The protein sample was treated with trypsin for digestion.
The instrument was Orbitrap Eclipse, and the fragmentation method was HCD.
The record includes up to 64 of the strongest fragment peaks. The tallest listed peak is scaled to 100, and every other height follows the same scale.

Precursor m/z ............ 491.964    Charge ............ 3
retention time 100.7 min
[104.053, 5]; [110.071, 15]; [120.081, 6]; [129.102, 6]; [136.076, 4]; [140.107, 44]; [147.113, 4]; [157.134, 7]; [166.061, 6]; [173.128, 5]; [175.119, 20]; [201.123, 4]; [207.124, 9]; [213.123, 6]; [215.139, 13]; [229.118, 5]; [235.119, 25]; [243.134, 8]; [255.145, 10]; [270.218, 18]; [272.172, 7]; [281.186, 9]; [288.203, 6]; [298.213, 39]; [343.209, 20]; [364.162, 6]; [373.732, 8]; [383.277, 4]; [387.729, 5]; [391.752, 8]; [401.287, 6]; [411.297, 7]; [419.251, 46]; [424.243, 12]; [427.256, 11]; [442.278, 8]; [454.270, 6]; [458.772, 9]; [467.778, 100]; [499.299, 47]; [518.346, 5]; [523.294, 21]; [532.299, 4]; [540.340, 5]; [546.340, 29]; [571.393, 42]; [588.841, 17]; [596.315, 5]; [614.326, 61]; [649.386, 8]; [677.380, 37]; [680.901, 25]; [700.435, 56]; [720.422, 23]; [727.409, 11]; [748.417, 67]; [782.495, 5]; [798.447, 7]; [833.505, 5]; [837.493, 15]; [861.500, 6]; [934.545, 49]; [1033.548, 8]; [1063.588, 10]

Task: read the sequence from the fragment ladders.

Neutral mass 1472.870 Da (precursor m/z 491.964, 3+).

The y ions, taken from the C-terminus, build up from water plus a proton (19.018):
y1 175.119: +156.101 = R
y2 288.203: +113.084 = L/I
y3 401.287: +113.084 = L/I
y5 571.393: +170.106 = possibly A + V, or G + L/I (order not shown)
y6 700.435: +129.042 = E
y7 837.493: +137.058 = H
y8 934.545: +97.052 = P
y9 1063.588: +129.043 = E
The whole peptide (MH+) lies 410.29 above the last y ion, matching a stretch of undetermined residues

The b ions, taken from the N-terminus, build up from a proton (1.007):
b? 298.213: +297.206 = a stretch of undetermined residues
b? 411.297: +113.084 = L/I
b? 540.340: +129.043 = E

So far the sequence reads <297.206>LEPHE<170.106>LLR, with masses in place of the unread parts. L is written for L/I.

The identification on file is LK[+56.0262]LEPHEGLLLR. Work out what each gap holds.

LK[+56.0262] weighs 297.205, for the gap of 297.206.
GL weighs 170.106, for the gap of 170.106.
Whole peptide: calculated 1472.871 Da, measured 1472.870.

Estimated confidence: good, 90%
Peaks accounted for: 175.119 = y1 | 288.203 = y2 | 401.287 = y3 | 571.393 = y5 | 700.435 = y6 | 837.493 = y7 | 419.251 = y7^2 | 934.545 = y8 | 467.778 = y8^2 | 1063.588 = y9 | 532.299 = y9^2 | 588.841 = y10^2 | 680.901 = y11^2 | 454.270 = y11^3 | 298.213 = b2 | 411.297 = b3 | 540.340 = b4 | 387.729 = b6^2 | 383.277 = y3-H2O | 458.772 = y8-H2O^2 | 523.294 = y9-H2O^2 | 281.186 = b2-NH3 | 270.218 = a2 | 207.124 = int PH-CO | 215.139 = int LE-CO | 235.119 = int PH | 243.134 = int LE | 364.162 = int EPH | 427.256 = int K[+56.0262]LE | 110.071 = Imm-H